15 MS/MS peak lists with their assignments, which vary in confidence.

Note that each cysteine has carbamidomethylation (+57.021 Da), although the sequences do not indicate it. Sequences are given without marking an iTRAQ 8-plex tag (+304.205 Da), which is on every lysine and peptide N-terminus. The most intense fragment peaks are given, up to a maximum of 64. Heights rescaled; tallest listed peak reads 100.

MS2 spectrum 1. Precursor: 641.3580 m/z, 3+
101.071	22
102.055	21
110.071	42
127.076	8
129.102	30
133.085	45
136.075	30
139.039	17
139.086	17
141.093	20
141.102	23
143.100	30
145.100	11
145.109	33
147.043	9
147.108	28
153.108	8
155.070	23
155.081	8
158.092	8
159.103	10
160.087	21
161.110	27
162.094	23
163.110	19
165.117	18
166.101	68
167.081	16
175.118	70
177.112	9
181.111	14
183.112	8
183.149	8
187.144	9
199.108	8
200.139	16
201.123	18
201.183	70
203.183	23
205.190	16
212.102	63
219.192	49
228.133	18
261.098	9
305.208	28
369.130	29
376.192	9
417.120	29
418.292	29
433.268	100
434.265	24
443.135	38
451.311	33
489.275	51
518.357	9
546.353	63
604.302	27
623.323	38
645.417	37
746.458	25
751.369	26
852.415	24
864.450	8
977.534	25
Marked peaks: 101.07 imm. Q, 158.09 y1-NH3, 175.12 y1, 305.21 whole tag, 376.19 y3, 433.27 b1, 489.28 y4, 518.36 a2, 546.35 b2, 604.30 y5, 645.42 b3, 746.46 b4, 751.37 y6, 852.42 y7
Match: QLVTPNLTFDISNR, 0.99
Error: -2.8 ppm | Observed mass: 1921.052 Da | Residues the ladder does not order: P5-L7, S12-N13

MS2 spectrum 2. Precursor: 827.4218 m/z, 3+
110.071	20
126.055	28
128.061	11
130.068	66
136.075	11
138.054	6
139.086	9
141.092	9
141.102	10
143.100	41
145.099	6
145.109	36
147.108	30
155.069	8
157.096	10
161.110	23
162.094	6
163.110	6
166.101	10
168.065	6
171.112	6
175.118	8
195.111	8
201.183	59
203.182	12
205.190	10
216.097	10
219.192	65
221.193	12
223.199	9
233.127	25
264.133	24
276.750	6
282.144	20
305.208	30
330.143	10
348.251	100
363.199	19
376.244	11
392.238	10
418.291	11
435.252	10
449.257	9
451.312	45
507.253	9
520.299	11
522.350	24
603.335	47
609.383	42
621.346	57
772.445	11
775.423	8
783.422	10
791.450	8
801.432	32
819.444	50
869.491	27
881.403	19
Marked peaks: 136.08 imm. Y, 264.13 PPS-H2O internal, 282.14 PPS internal, 305.21 whole tag, 392.24 b1, 435.25 y5++, 449.26 b2, 451.31 y1, 520.30 b3, 522.35 y2, 603.34 b4-H2O, 609.38 y3, 621.35 b4, 772.45 y4, 791.45 a6, 801.43 b6-H2O, 819.44 b6, 869.49 y5
Match: SGATPTPPSVGSTS(ph)PYSAK, 0.55 or SGATPTPPS(ph)VGSTSPYSAK, 0.20 or SGATPTPPSVGS(ph)TSPYSAK, 0.15 or SGATPTPPSVGST(ph)SPYSAK, 0.10
Positional isomers that this scan does not fully resolve.
Observed mass: 2479.244 Da

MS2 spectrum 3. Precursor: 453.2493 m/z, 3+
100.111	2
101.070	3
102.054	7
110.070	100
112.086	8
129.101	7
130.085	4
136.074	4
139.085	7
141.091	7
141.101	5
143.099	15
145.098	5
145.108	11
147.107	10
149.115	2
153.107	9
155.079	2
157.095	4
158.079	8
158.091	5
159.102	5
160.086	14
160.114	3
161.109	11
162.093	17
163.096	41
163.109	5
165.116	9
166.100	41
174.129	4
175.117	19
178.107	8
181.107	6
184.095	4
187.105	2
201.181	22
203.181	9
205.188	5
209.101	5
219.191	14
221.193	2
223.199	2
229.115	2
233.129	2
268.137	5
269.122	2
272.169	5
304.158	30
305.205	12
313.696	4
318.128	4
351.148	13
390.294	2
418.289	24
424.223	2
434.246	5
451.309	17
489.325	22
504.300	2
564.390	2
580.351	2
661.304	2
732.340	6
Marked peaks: 102.05 imm. E, 110.07 imm. H, 112.09 imm. R-NH3, 158.09 y1-NH3, 175.12 y1, 304.16 y2, 305.21 whole tag, 313.70 b3++, 390.29 a1, 418.29 b1, 489.33 b2, 661.30 y5, 732.34 y6
Match: LAHAELDER, 0.99
Error: -3.2 ppm | Observed mass: 1356.726 Da | Residues the ladder does not order: E5-D7

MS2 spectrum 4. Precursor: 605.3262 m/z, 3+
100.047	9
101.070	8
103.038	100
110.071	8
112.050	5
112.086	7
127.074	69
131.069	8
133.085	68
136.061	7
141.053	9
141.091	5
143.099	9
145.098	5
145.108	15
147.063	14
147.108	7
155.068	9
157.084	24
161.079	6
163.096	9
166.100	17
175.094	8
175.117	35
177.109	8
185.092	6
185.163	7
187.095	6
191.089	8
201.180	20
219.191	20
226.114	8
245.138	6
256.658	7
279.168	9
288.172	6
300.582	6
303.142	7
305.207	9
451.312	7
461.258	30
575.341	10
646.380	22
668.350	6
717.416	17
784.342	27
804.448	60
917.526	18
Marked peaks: 101.07 imm. Q, 112.09 imm. R-NH3, 175.12 y1, 279.17 y5-H2O++, 288.17 y5++, 305.21 whole tag, 461.26 b2-H3PO4, 575.34 y5, 646.38 y6, 717.42 y7, 784.34 b4, 804.45 y8, 917.53 y9
Match: SS(ph)PQLLSAATTVVR, 0.85 or S(ph)SPQLLSAATTVVR, 0.15
Positional isomers that this scan does not fully resolve.
Error: -4.7 ppm | Observed mass: 1812.957 Da | Residues the ladder does not order: S1-Q4, T10-V13

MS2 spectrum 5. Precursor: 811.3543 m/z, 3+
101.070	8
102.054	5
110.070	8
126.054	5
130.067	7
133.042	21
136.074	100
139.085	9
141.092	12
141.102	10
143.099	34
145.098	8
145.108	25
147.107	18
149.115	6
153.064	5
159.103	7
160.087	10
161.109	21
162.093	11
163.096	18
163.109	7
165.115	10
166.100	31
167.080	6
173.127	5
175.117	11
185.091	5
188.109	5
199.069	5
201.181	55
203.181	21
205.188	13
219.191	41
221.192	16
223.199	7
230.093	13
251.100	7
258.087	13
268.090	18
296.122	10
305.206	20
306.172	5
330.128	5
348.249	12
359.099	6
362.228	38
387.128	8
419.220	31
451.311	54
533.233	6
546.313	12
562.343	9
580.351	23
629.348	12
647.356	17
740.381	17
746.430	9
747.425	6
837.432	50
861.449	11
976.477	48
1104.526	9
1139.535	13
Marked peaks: 102.05 imm. E, 133.04 imm. C(cam), 136.07 imm. Y, 167.08 PS-H2O internal, 185.09 PS internal, 230.09 PC-CO internal, 258.09 PC internal, 305.21 whole tag, 362.23 b1, 387.13 PCE internal, 419.22 y4++, 451.31 y1, 546.31 b3, 562.34 y2-H2O, 580.35 y2, 629.35 b4-H2O, 647.36 b4, 740.38 y3, 746.43 b5, 837.43 y4, 861.45 b6, 976.48 b7, 1139.54 b8
Match: GPSTVDDYCT(ph)DPCEK, 0.95
Error: -5.1 ppm | Observed mass: 2431.041 Da | Residues the ladder does not order: P2-S3, C9-D11

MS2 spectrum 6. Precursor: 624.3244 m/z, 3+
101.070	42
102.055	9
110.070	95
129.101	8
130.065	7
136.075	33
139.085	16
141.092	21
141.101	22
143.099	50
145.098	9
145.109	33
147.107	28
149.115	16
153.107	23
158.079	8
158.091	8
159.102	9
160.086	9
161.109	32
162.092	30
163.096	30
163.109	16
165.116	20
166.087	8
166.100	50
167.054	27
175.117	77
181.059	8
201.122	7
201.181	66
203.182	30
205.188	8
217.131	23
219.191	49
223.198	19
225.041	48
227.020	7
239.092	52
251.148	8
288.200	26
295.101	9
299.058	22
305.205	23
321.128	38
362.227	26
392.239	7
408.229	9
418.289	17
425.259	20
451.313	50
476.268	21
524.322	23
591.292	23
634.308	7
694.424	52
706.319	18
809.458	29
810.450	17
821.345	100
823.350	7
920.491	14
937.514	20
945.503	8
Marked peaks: 101.07 imm. Q, 110.07 imm. H, 158.09 y1-NH3, 175.12 y1, 288.20 y2, 305.21 whole tag, 362.23 b1, 408.23 y3-NH3, 425.26 y3, 476.27 b2, 524.32 y4, 591.29 b3, 694.42 y6, 706.32 b4, 809.46 y7, 821.35 b5, 920.49 y8-NH3, 937.51 y8
Match: GNDDDIQDGLVHIR, 0.99
Error: +1.4 ppm | Observed mass: 1869.951 Da | Residues the ladder does not order: G9-L10

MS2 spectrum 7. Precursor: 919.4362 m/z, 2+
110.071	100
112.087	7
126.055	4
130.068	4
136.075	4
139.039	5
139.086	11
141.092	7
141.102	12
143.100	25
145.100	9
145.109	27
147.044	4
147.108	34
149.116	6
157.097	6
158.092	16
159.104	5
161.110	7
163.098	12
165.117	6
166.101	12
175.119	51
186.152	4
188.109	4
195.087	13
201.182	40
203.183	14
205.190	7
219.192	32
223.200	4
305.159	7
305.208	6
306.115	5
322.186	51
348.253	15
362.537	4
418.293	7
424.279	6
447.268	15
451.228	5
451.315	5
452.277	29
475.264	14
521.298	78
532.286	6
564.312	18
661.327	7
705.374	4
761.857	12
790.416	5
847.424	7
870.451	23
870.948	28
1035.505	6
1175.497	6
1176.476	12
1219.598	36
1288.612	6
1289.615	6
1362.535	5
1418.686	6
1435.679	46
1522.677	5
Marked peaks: 112.09 imm. R-NH3, 158.09 y1-NH3, 175.12 y1, 305.16 y2-NH3, 322.19 y2, 424.28 a1, 451.23 y3, 452.28 b1, 521.30 b2-H3PO4, 564.31 y4, 790.42 y6, 847.42 y7, 870.45 p-H3PO4++, 870.95 p-H3PO4++ 13C, 1035.51 y9, 1219.60 y11, 1288.61 y12-H3PO4, 1289.62 y12-H3PO4 13C
Match: FS(ph)PSTSGPELEFR, 0.99
Error: -1.3 ppm | Observed mass: 1836.858 Da | Residues the ladder does not order: P3-S4, T5-S6, P8-E9

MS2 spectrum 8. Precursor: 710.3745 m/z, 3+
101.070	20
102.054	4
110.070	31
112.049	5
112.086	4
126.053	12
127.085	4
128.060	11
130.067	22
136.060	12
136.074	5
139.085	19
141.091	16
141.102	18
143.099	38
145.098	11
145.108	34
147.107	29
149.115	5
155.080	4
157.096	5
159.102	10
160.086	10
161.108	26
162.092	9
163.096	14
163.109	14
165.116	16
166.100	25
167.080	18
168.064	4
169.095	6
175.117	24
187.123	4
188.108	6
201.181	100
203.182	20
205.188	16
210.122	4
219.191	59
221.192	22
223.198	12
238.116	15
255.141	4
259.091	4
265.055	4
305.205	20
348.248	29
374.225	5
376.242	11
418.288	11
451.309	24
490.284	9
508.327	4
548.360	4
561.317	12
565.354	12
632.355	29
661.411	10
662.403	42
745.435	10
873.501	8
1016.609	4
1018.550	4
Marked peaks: 101.07 imm. Q, 305.21 whole tag, 348.25 a1, 376.24 b1, 451.31 y1, 490.28 b2, 508.33 y2, 561.32 b3, 565.35 y3, 632.36 b4, 662.40 y4, 745.44 b5, 873.50 b6
Match: ANAALQSTAS(ph)PAPGGK, 0.70 or ANAALQS(ph)TASPAPGGK, 0.10 or ANAALQST(ph)ASPAPGGK, 0.10
Positional isomers that this scan does not fully resolve.
Observed mass: 2128.102 Da

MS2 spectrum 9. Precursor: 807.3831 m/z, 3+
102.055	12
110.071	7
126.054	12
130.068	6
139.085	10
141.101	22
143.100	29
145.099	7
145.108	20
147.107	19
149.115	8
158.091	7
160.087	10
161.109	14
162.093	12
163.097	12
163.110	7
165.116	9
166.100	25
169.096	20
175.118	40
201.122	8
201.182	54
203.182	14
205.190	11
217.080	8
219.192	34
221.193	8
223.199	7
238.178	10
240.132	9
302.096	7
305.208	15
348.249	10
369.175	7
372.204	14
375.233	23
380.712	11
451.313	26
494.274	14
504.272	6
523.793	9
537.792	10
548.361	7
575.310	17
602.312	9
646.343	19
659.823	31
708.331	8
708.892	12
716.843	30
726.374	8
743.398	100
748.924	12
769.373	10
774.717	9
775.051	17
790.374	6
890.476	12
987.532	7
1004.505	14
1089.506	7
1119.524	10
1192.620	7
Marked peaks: 102.06 imm. E, 158.09 y1-NH3, 175.12 y1, 240.13 PAA internal, 305.21 whole tag, 369.18 PAAE internal, 372.20 y7++, 375.23 y3, 380.71 b4-H3PO4++, 494.27 b6-H3PO4++, 504.27 y4, 537.79 b7-H3PO4++, 575.31 y5, 602.31 b8-H3PO4++, 646.34 y6, 659.82 b9-H3PO4++, 716.84 b10-H3PO4++, 726.37 y7-NH3, 743.40 y7, 774.72 p-H3PO4+++, 775.05 p-H3PO4+++ 13C, 790.37 b11-H3PO4++, 890.48 y8, 987.53 b6-H3PO4, 1004.51 y9, 1119.52 y10
Match: S(ph)RTELNSEDNFPAAESLR, 0.65 or SRT(ph)ELNSEDNFPAAESLR, 0.30
Positional isomers that this scan does not fully resolve.
Observed mass: 2419.127 Da

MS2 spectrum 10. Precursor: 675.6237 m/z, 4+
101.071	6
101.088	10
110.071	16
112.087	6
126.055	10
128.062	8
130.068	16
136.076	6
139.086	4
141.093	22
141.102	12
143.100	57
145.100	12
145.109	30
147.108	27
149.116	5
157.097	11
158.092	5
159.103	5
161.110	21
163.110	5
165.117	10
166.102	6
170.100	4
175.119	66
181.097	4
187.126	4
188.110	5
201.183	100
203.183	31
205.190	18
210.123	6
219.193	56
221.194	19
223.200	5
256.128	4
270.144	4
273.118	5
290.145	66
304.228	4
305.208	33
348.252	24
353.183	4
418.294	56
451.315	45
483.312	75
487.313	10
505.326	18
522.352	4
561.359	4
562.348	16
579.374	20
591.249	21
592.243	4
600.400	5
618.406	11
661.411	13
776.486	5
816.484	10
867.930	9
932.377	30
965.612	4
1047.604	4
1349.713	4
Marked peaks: 112.09 imm. R-NH3, 158.09 y1-NH3, 175.12 y1, 270.14 PTA internal, 273.12 y2-NH3, 290.15 y2, 305.21 whole tag, 418.29 b1, 483.31 b3++, 591.25 y4, 867.93 y12++, 932.38 y7, 965.61 b3
Match: IKDPTATKPEDWDDR, 0.90
Error: -1.4 ppm | Observed mass: 2698.466 Da | Residues the ladder does not order: K2-D3, P4-K8, P9-D11, W12-D13

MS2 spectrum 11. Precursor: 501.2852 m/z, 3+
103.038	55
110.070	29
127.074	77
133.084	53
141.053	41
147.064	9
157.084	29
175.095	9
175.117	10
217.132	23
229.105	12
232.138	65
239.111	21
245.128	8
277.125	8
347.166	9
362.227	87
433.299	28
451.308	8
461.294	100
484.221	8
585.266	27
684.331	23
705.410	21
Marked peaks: 110.07 imm. H, 175.12 y1, 217.13 PF-CO internal, 232.14 y2, 239.11 TH internal, 245.13 PF internal, 347.17 y3, 362.23 b1, 433.30 a2, 461.29 b2, 484.22 y4, 585.27 y5, 684.33 y6, 705.41 b4
Match: GVPFLVTHDGR, 0.99
Error: -1.2 ppm | Observed mass: 1500.834 Da | Residues the ladder does not order: P3-F4

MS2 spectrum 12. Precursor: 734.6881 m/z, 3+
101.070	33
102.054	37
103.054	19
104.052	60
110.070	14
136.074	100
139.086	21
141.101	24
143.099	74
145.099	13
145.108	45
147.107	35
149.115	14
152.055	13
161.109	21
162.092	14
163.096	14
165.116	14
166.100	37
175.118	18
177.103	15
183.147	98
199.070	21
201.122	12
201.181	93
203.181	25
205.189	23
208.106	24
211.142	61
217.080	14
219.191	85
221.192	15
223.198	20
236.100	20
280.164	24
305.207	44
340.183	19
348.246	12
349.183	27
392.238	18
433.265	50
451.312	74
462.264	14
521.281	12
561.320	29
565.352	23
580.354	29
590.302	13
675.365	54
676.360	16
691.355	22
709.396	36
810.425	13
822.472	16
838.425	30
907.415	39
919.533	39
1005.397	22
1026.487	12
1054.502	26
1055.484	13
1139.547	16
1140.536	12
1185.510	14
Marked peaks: 102.05 imm. E, 104.05 imm. M, 305.21 whole tag, 340.18 PLE internal, 392.24 b1, 451.31 y1, 521.28 b2, 580.35 y2, 590.30 b3-H3PO4, 691.36 b4-H3PO4, 709.40 y3, 822.47 y4, 907.42 b6-H3PO4, 919.53 y5, 1005.40 b6
Match: SES(ph)TSEFMPLEEK, 0.70 or SEST(ph)SEFMPLEEK, 0.15 or SESTS(ph)EFMPLEEK, 0.10
Positional isomers that this scan does not fully resolve.
Observed mass: 2201.042 Da

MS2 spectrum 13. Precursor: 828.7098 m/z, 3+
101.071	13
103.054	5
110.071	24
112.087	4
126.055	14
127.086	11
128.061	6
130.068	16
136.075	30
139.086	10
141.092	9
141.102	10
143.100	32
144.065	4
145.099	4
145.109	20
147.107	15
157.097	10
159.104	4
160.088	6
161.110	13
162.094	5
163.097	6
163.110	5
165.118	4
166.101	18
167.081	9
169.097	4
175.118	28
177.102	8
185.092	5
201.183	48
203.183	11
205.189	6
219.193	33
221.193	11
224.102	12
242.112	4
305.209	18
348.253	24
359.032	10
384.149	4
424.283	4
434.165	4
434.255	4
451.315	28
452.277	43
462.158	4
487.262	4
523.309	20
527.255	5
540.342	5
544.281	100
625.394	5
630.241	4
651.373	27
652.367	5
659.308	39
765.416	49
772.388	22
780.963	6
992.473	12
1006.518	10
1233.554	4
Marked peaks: 101.07 imm. Q, 112.09 imm. R-NH3, 136.08 imm. Y, 157.10 PS-CO internal, 167.08 PS-H2O internal, 175.12 y1, 185.09 PS internal, 224.10 PSG-H2O internal, 242.11 PSG internal, 305.21 whole tag, 424.28 a1, 452.28 b1, 487.26 y4, 523.31 b2, 527.26 y5-NH3, 544.28 y5, 651.37 b3, 659.31 y6, 765.42 b4, 772.39 y7, 992.47 y9, 1006.52 b7, 1233.55 y12-H3PO4
Match: FAQNPSGFGS(ph)DGYIDGPSQR, 0.90 or FAQNPS(ph)GFGSDGYIDGPSQR, 0.10
Positional isomers that this scan does not fully resolve.
Error: +0.6 ppm | Observed mass: 2483.108 Da | Residues the ladder does not order: P5-G7, F8-D11, G12-Y13, P17-Q19

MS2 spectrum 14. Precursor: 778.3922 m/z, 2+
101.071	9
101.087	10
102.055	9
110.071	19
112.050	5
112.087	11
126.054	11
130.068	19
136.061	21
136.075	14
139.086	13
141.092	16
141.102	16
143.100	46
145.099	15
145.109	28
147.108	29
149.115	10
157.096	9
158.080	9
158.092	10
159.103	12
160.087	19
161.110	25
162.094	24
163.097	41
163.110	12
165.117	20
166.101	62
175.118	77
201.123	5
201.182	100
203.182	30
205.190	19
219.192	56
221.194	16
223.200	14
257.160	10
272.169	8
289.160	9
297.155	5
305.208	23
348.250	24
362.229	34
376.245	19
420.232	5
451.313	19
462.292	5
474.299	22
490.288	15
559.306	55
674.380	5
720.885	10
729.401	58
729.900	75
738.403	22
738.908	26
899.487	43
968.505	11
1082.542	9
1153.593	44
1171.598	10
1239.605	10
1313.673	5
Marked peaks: 101.07 imm. Q, 102.06 imm. E, 112.09 imm. R-NH3, 158.09 y1-NH3, 175.12 y1, 257.16 y2-NH3, 297.16 PQA internal, 305.21 whole tag, 362.23 b1, 462.29 a2, 474.30 y4, 490.29 b2, 559.31 b3-H3PO4, 674.38 y6, 729.40 p-H3PO4++, 729.90 p-H3PO4++ 13C, 899.49 y8, 968.51 y9-H3PO4
Match: GQS(ph)PQAESLVR, 0.99
Error: -0.7 ppm | Observed mass: 1554.770 Da | Residues the ladder does not order: P4-Q5, A6-E7, S8-V10

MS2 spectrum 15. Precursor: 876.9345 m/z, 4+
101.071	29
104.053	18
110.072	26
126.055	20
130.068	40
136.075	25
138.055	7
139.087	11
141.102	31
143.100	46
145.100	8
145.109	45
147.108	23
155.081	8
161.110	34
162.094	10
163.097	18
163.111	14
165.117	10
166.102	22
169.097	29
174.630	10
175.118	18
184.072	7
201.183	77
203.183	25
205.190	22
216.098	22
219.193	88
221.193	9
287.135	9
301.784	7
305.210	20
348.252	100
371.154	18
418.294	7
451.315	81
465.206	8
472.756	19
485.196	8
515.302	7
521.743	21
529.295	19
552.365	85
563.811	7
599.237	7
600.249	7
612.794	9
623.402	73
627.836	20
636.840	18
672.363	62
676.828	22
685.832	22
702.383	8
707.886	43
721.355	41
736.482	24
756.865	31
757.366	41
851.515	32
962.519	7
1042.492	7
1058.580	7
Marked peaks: 101.07 imm. Q, 104.05 imm. M, 287.14 SQA internal, 305.21 whole tag, 371.15 PASD internal, 451.32 y1, 465.21 b5++, 472.76 b6-H3PO4++, 485.20 PASDN internal, 521.74 b6++, 529.30 b7-H3PO4++, 552.37 y2, 599.24 PASDNN internal, 612.79 b8-H2O++, 623.40 y3, 636.84 b9-H3PO4++, 672.36 b10-H3PO4++, 676.83 b9-H2O++, 685.83 b9++, 702.38 b4-H3PO4, 707.89 b11-H3PO4++, 721.36 b10++, 736.48 y4, 756.87 b11++, 757.37 b11++ 13C, 851.52 y5, 1042.49 b6
Match: RGS(ph)DELLSQAAVMAPASDNNNQDLATK, 0.90
Error: -2.5 ppm | Observed mass: 3503.709 Da | Residues the ladder does not order: R1-E5, L7-Q9, V12-Q22

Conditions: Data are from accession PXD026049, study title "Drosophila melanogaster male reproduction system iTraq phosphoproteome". The biological material was derived from Drosophila melanogaster. Male reproductive systems (testis, accessory gland, ejaculatory duct and bulb) dissected; proteins extracted, digested, iTRAQ-labelled, phosphopeptides enriched with TiO2; LC-MS/MS on Q Exactive HF. The sample: material: male reproductive system (testis, accessory gland, ejaculatory duct, ejaculatory bulb); extract: TiO2 phosphopeptide enrichment; mixed conditions: Wolbachia wMel-infected and uninfected males, 3 replicates each. Cleavage enzyme: trypsin. Mass spectrometer Q Exactive HF, fragmentation HCD.